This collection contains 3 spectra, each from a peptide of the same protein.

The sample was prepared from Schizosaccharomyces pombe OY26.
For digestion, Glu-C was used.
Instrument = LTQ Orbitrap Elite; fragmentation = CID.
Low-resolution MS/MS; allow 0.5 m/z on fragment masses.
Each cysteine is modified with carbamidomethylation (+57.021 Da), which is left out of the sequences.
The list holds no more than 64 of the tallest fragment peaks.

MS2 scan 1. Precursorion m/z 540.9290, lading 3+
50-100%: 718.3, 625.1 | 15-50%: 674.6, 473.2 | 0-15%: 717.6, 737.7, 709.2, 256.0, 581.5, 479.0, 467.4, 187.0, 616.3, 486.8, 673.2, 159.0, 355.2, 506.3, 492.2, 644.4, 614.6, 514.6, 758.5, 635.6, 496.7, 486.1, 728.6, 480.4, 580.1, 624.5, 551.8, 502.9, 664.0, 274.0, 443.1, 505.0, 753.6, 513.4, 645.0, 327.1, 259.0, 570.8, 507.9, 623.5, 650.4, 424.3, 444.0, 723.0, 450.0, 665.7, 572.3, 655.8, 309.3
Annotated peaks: y9++ (581.5), y10++ (625.1), y11++ (674.6), y12++ (718.3), b2+ (187.0), b13++ (737.7), y12-H2O+++ (473.2), b3-H2O+ (256.0), b4-H2O+ (355.2), a2+ (159.0)
Candidates:
* DASVSQVQRHHVEE (99%)

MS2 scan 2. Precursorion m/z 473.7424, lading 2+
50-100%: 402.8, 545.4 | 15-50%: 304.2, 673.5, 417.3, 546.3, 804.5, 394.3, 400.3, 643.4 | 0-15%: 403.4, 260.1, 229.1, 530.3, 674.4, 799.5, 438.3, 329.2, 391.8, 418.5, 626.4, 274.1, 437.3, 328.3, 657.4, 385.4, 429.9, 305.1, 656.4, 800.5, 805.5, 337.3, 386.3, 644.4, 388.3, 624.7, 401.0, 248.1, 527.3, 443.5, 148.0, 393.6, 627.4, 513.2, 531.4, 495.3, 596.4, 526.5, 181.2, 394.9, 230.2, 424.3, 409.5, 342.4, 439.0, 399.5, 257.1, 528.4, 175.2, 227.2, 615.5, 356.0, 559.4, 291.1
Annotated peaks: y1+ (148.0), y2+ (304.2), y3+ (417.3), y4+ (545.4), y5+ (673.5), y5++ (337.3), y6+ (804.5), y6++ (402.8), y7++ (438.3), b3+ (274.1), b5+ (530.3), b6+ (643.4), b7+ (799.5), y4-H2O+ (527.3), y5-NH3+ (656.4), b5-NH3+ (513.2), b6-NH3+ (626.4), y3-NH3+ or b7++ (400.3), y3+ isotope (418.5), b5+ isotope (531.4), y4+ isotope (546.3), b6-NH3+ isotope (627.4), b6+ isotope (644.4), y5+ isotope (674.4), b7+ isotope (800.5), y6+ isotope (805.5)
Candidates:
* AAMQQIRE (99%)

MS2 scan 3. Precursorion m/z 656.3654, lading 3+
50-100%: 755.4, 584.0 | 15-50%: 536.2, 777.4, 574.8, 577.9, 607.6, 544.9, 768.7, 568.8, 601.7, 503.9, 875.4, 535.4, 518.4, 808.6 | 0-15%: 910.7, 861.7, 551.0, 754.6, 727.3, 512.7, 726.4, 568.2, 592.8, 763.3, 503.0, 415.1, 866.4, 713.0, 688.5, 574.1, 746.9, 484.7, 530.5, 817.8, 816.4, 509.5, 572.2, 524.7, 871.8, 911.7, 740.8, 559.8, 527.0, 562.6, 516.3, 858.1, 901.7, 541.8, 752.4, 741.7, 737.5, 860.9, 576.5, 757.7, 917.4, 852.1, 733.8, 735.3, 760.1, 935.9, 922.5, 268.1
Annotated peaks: y4+ (415.1), y5+ (516.3), y8+ (922.5), y10++ (576.5), b6+ (688.5), b8+ (917.4), b12++ (726.4), b13++ (777.4), b13+++ (518.4), b14+++ (551.0), b15++ (875.4), b15+++ (584.0), b16++ (910.7), b16+++ (607.6), y15-H2O++ (861.7)
Candidates:
* ARFSILQTQLRHTPVAE (99%)

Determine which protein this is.
Cell division cycle protein 48 (cdc48, Q9P3A7).

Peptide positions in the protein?
AAMQQIRE (438-445), ARFSILQTQLRHTPVAE (671-687), DASVSQVQRHHVEE (745-758).

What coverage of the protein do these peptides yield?
The sequence coverage is 39 of 815 residues, equal to 5%.